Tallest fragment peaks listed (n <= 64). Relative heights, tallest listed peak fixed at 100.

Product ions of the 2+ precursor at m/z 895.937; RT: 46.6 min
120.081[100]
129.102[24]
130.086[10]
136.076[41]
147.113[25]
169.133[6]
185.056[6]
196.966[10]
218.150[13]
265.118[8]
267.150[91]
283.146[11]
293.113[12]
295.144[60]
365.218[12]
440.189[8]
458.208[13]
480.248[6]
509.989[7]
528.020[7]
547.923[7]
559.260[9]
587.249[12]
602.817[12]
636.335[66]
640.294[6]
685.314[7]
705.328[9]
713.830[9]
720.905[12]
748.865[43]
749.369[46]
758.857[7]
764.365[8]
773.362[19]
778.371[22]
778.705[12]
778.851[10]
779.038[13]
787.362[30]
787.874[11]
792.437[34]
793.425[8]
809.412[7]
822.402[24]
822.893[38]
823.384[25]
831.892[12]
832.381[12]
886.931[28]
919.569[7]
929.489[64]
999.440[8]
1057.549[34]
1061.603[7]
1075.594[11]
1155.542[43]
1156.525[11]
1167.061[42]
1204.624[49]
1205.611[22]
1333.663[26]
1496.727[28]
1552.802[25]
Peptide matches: {"FFYEFQHRPSSFAK": 0.99}
Modifications: none; Theoretical neutral mass: 1789.8576 Da; Bonds covered: 11 of 13; Taxon: Homo sapiens; Neutral mass: 1789.859 Da
Annotation: imm(F) 120.081, a2+ 267.150, y6+ 636.335, y8+ 929.489, b2+ 295.144, y10+ 1204.624, y12++ isotope 749.369, b8+ 1155.542, y12++ 748.865, imm(Y) 136.076, y9+ 1057.549, y7+ 792.437, b12++ 787.362, p-H2O++ 886.931, y12+ 1496.727, y11+ 1333.663, y1+ 147.113, y1-H2O+ 129.102, y13++ 822.402, b3+ 458.208, y2+ 218.150, y10++ 602.817, int(YE) 293.113, b4+ 587.249, y3+ 365.218, y1-NH3+ 130.086, b12-NH3++ 778.851, b11++ 713.830, b7+ 999.440, int(YE-CO) 265.118

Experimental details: The sample was obtained from Homo sapiens. Ions fragmented via HCD.